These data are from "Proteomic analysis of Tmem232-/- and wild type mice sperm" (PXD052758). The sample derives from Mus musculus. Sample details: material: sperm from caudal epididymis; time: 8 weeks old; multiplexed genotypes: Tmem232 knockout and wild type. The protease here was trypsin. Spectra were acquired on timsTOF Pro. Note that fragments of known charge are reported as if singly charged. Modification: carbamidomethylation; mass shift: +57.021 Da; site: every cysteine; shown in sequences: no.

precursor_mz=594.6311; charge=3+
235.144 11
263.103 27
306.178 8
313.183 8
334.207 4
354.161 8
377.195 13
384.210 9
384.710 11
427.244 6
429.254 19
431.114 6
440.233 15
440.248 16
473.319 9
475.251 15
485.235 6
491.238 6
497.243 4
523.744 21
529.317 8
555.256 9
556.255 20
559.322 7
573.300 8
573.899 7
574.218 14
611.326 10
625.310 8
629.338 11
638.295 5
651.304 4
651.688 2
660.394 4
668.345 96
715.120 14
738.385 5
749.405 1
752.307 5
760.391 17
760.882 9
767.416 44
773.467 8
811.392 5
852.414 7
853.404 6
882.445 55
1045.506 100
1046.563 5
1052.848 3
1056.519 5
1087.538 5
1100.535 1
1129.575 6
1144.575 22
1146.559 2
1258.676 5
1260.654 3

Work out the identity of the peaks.
440.233: y3; 555.256: y4; 668.345: y5; 767.416: y6; 384.210: y6²⁺; 882.445: y7; 1045.506: y8; 1144.575: y9; 629.338: y10²⁺; 760.391: y12²⁺; 749.405: y6-H2O; 235.144: a2; 263.103: int DF; 475.251: int VDFL

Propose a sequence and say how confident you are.
YVDFLVYDVLDQHR (prob. 99%)